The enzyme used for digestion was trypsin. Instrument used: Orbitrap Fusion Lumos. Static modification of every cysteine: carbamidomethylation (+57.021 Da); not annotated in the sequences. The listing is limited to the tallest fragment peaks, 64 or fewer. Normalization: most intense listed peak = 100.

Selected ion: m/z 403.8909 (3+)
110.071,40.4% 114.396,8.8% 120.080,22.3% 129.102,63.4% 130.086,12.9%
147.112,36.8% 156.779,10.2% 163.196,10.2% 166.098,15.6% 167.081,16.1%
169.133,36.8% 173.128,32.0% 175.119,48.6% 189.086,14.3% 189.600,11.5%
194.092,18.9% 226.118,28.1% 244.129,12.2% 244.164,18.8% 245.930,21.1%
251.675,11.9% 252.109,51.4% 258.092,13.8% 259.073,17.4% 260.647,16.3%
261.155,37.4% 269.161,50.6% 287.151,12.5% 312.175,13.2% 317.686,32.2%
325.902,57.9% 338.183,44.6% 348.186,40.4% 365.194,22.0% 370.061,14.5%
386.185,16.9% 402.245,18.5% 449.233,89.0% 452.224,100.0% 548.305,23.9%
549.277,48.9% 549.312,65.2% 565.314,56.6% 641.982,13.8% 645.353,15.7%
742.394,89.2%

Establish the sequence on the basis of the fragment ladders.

A precursor at m/z 403.8909 with charge 3+ means a neutral mass of 1208.651 Da.

The y series goes from the C-terminus, and its starting value is water plus a proton (19.018):
y1 147.112: +128.094 = K
y2 261.155: +114.043 = N
y3 348.186: +87.031 = S
y4 449.233: +101.047 = T
y5 548.305: +99.072 = V
y6 645.353: +97.048 = P
Last y -> MH+ (whole peptide): 564.31 = a gap of unknown composition

From the N-terminus, the b series, with one proton (1.007) as its origin:
b ion 338.183: +337.176 = a gap of unknown composition
b ion 452.224: +114.041 = N

Given the precursor mass, the b ion at 452.224 and the y ion at 645.353 break bonds that are 113.09 apart: L/I

Partial sequence: [337.176 Da]NLPVTSNK. Any L could be I.

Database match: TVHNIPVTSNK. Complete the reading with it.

TVH weighs 337.175, for the gap of 337.176.
Calculated mass 1208.651 Da; observed 1208.651 Da.

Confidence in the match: 0.99
Peak labels:
452.224: b4
449.233: y4
129.102: y1-H2O
338.183: b3
110.071: immonium H
348.186: y3
261.155: y2
147.112: y1
173.128: a2
548.305: y5
365.194: int(HNI)
645.353: y6
130.086: y1-NH3
244.129: y2-NH3